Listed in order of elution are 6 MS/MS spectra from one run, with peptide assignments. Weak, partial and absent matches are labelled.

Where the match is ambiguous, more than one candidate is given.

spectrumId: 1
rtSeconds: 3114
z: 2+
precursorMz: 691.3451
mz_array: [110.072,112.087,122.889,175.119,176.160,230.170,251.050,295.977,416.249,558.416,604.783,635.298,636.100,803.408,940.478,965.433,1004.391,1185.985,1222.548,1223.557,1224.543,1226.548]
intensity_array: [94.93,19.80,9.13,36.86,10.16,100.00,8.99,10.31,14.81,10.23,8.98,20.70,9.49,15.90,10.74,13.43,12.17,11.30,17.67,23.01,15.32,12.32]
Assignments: {"175.119": "y1 +R", "635.298": "y5", "965.433": "y8 +C[Carbamidomethyl]AV", "416.249": "b1 +[TMT6plex]-W", "803.408": "b5", "940.478": "b6 +H", "110.072": "immonium H", "112.087": "immonium R-NH3", "230.170": "tag ion"}
Likeliest peptide: [TMT6plex]-WC[Carbamidomethyl]AVGHHER at M+1
Est. probability: 99%
Elemental formula: C57[13C]4H90N19[15N]O15S

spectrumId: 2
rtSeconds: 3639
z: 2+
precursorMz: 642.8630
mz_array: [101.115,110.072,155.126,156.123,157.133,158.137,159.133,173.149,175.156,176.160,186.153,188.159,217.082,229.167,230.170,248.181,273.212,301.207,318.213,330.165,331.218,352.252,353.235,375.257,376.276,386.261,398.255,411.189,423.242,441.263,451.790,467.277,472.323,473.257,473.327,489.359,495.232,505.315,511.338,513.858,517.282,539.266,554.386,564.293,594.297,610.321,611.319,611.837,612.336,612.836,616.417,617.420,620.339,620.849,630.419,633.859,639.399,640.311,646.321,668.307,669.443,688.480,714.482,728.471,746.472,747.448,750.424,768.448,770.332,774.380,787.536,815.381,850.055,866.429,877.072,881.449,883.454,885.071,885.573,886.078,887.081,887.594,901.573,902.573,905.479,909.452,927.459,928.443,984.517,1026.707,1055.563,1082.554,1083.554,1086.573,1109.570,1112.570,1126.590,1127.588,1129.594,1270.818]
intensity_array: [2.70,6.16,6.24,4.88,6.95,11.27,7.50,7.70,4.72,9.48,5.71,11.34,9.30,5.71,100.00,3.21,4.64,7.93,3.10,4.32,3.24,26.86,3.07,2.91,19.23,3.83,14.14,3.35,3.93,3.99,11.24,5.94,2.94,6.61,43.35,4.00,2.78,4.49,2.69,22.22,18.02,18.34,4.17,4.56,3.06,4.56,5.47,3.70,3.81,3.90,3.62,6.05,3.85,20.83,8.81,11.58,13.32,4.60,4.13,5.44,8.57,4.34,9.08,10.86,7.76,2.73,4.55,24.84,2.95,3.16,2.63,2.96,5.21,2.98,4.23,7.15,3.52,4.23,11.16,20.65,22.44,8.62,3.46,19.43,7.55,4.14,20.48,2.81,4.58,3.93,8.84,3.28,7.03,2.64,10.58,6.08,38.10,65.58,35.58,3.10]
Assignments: {"376.276": "y1 +K[TMT6plex]", "489.359": "y2 +L", "617.420": "y3 +Q", "768.448": "y4 +E[Cation:Na]", "984.517": "y6 +TD", "301.207": "b1 +[TMT6plex]-A", "517.282": "b3 +TD", "668.307": "b4 +E[Cation:Na]", "909.452": "b6 +QL", "750.424": "y4-H2O", "273.212": "a1", "640.311": "a4", "881.449": "a6", "633.859": "precursor-H2O^2", "230.170": "tag ion"}
Likeliest peptide: [TMT6plex]-ATDEQLK[TMT6plex] with a sodium ion in place of a proton (+21.982 Da) (unlocalised)
Est. probability: 40%
Alternatives: other, probability 60%

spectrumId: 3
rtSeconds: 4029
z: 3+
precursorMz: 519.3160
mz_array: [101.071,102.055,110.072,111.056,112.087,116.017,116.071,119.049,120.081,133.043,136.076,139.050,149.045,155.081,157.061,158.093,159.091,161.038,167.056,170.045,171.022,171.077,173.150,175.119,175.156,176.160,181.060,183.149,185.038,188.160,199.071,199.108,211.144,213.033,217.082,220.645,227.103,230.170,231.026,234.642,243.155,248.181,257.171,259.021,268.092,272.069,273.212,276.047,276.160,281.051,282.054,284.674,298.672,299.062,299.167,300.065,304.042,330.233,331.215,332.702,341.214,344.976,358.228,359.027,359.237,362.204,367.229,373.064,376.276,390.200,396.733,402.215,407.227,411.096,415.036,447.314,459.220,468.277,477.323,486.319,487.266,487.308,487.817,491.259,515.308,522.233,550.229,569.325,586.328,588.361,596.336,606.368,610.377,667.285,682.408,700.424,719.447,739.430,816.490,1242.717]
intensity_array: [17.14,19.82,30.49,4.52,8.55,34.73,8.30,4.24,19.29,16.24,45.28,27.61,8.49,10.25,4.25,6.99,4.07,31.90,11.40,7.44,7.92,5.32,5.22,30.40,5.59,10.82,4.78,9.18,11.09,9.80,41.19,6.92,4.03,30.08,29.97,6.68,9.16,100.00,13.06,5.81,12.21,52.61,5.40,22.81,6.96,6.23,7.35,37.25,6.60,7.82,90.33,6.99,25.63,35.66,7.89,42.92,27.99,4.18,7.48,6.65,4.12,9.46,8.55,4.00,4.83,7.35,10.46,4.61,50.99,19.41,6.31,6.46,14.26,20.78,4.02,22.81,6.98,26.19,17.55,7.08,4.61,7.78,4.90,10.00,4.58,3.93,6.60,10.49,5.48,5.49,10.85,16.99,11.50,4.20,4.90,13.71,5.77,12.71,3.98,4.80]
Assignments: {"376.276": "y1 +K[TMT6plex]", "477.323": "y2 +T", "606.368": "y3 +E", "719.447": "y4 +L", "367.229": "b1 +[TMT6plex]-H", "468.277": "b2 +T", "234.642": "b2^2", "569.325": "b3 +T", "682.408": "b4 +L", "739.430": "b5 +G", "588.361": "y3-H2O", "276.160": "b3-H2O^2", "332.702": "b4-H2O^2", "102.055": "immonium E", "110.072": "immonium H", "230.170": "tag ion"}
Likeliest peptide: [TMT6plex]-HTTLGPLETK[TMT6plex] at M+1
Est. probability: 90%
Elemental formula: C64[13C]8H121N15[15N]2O20

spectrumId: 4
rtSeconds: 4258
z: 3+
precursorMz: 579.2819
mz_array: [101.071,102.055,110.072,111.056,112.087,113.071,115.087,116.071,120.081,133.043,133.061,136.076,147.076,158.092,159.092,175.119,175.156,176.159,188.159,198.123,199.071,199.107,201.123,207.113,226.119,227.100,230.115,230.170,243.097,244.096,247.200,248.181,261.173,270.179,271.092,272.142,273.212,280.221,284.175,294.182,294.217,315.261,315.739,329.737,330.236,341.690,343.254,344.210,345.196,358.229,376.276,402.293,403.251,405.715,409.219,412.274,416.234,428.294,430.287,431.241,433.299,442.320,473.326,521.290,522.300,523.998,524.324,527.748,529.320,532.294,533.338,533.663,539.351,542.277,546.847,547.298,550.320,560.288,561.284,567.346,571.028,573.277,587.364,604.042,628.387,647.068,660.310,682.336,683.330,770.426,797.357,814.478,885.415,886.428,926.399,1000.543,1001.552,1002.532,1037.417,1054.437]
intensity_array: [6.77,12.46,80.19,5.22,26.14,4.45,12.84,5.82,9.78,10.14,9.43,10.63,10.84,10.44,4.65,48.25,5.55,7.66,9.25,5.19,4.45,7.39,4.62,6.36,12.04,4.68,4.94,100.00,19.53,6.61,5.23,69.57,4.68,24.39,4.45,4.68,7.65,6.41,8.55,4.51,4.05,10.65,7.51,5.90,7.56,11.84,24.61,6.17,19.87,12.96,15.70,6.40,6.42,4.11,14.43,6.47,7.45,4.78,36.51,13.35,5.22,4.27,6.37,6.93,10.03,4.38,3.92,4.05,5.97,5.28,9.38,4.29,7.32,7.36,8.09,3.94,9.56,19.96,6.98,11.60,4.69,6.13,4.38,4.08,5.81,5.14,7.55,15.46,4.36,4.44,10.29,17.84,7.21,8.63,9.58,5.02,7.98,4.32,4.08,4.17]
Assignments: {"175.119": "y1 +R", "409.219": "y3 +SF", "522.300": "y4 +I", "682.336": "y5 +C[Carbamidomethyl]", "797.357": "y6 +D", "926.399": "y7 +E", "343.254": "b1 +[TMT6plex]-I", "430.287": "b2 +S", "567.346": "b3 +H", "284.175": "b3^2", "341.690": "b4^2 +N[Deamidated]", "405.715": "b5^2 +Q", "527.748": "b7^2 +ED", "158.092": "y1-NH3", "1037.417": "y8-NH3", "412.274": "b2-H2O", "315.261": "a1", "402.293": "a2", "539.351": "a3", "573.277": "precursor-H2O^3", "101.071": "immonium Q", "102.055": "immonium E", "110.072": "immonium H", "112.087": "immonium R-NH3", "120.081": "immonium F", "133.043": "immonium C(cam)", "230.170": "tag ion"}
Likeliest peptide: [TMT6plex]-ISHN[Deamidated]QEDC[Carbamidomethyl]ISFR
Est. probability: 98%
Elemental formula: C70[13C]4H115N20[15N]O25S
Precursor error: +2.3 ppm
From protein: Complement C3 (C3, A0A8C0NYP3)
Protein positions: 1501-1512
Protein's organism: Canis lupus

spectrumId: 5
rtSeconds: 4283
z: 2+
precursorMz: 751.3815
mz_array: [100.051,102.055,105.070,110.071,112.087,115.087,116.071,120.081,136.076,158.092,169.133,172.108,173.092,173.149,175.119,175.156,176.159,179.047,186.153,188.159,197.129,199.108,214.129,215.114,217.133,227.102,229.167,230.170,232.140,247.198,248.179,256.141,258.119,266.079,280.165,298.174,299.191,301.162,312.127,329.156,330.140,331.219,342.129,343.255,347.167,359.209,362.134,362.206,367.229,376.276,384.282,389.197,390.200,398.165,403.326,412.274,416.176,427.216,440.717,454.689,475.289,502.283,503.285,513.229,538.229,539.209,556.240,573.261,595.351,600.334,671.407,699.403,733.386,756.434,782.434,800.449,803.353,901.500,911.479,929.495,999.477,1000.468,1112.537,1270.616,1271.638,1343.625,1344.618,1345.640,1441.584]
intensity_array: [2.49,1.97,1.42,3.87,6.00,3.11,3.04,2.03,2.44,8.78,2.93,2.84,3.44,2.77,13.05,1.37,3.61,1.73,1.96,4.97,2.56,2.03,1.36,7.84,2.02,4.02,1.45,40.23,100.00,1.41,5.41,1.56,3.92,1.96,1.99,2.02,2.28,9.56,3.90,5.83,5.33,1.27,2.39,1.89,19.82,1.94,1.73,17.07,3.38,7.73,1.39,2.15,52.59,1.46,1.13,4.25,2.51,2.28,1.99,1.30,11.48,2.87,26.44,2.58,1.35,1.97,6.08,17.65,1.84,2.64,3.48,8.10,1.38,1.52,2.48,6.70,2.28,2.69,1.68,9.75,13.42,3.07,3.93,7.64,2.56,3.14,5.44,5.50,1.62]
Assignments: {"175.119": "y1 +R", "232.140": "y2 +G", "347.167": "y3 +N[Deamidated]", "573.261": "y5 +PE", "803.353": "y7 +TE", "999.477": "y9 +PV", "390.200": "b1 +[TMT6plex]-C[Carbamidomethyl]", "503.285": "b2 +L", "600.334": "b3 +P", "699.403": "b4 +V", "800.449": "b5 +T", "929.495": "b6 +E", "1270.616": "b9 +PEN[Deamidated]", "158.092": "y1-NH3", "214.129": "y2-H2O", "215.114": "y2-NH3", "329.156": "y3-H2O", "330.140": "y3-NH3", "556.240": "y5-NH3", "782.434": "b5-H2O", "911.479": "b6-H2O", "362.206": "a1", "475.289": "a2", "671.407": "a4", "901.500": "a6", "169.133": "int. PV-CO", "197.129": "int. PV", "199.108": "int. EP-CO", "227.102": "int. EP", "280.165": "int. PVT-H2O", "298.174": "int. PVT", "342.129": "int. PEN[Deamidated]", "427.216": "int. PVTE", "102.055": "immonium E", "112.087": "immonium R-NH3", "230.170": "tag ion"}
Likeliest peptide: [TMT6plex]-C[Carbamidomethyl]LPVTEPEN[Deamidated]GR
Est. probability: 99%
Elemental formula: C60[13C]4H105N16[15N]O22S
Precursor error: +2.6 ppm
From protein: Complement factor H (CFH, A0A8C0S2A6)
Protein positions: 146-156
Protein's organism: Canis lupus

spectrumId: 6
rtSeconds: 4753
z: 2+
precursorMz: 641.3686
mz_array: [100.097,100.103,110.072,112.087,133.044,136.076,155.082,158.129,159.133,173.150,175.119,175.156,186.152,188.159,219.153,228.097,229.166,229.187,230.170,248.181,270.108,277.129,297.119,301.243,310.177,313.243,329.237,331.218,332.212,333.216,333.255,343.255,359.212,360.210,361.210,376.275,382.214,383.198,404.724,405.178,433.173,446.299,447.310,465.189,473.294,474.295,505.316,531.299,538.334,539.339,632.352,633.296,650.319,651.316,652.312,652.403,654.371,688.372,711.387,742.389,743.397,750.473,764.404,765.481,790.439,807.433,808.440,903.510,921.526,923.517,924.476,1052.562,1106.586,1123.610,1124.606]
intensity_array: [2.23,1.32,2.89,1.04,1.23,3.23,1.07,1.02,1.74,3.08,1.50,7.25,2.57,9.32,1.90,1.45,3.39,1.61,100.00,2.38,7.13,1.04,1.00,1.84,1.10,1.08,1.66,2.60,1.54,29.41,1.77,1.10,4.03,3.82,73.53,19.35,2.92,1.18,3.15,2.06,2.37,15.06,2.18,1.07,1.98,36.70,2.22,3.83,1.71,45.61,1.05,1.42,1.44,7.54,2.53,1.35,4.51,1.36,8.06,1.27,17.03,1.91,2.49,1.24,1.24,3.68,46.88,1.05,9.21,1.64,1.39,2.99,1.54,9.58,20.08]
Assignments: {"376.275": "y1 +K[TMT6plex]", "539.339": "y2 +Y", "654.371": "y3 +D", "711.387": "y4 +G", "808.440": "y5 +P", "404.724": "y5^2", "921.526": "y6 +L", "361.210": "b1 +[TMT6plex]-M", "474.295": "b2 +L", "743.397": "b5 +PGD", "903.510": "y6-H2O", "333.216": "a1", "446.299": "a2", "155.082": "int. PG", "270.108": "int. PGD", "433.173": "int. PGDY", "136.076": "immonium Y", "230.170": "tag ion"}
Likeliest peptide: [TMT6plex]-MLPGDYK[TMT6plex]
Est. probability: 99%
Elemental formula: C53[13C]8H98N10[15N]2O15S
Precursor error: +1.7 ppm

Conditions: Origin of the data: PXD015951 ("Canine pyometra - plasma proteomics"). Taxonomy: Canis lupus familiaris. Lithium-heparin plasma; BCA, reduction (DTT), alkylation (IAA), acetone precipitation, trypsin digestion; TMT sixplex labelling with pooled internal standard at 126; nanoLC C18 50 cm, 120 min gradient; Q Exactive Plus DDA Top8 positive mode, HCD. Enzyme: trypsin. Instrument for these spectra: Q Exactive Plus.